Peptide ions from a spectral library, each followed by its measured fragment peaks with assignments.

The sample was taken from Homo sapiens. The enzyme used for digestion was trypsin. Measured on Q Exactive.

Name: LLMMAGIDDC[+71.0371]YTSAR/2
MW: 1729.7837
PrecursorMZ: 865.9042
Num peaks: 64
70.066 35
72.081 18
84.045 7
84.081 19
86.097 99 imm. L/I
101.071 15
104.053 32 imm. M
110.071 7
111.092 7
120.081 24
129.102 17
130.050 8
130.086 5
136.076 21 imm. Y
143.118 4
147.059 9
147.076 37
147.113 9
169.097 6
175.119 13 y1
185.165 4
187.089 10
199.180 53 a2
203.084 6
213.160 12
217.138 5
226.154 7
227.102 10
227.175 100 b2
234.145 6
235.091 12
240.133 5
242.149 7 AGI internal
244.092 11
245.132 10
246.155 5 y2
256.128 5
263.088 15
263.138 10
290.080 6
294.144 18
298.212 7
312.155 5
313.193 17
316.172 9
322.103 17
333.186 8 y3
334.125 14 MMA internal
340.186 8
358.215 28 b3
376.170 7 LMM internal
381.176 10
393.140 25
403.163 12
429.251 6
434.238 8 y4
447.209 8 LMMA internal
492.209 10
567.352 6
597.294 8 y5
687.349 22
771.343 6 y6
1001.392 6 y8
1347.708 17
Estimated probability: 0.90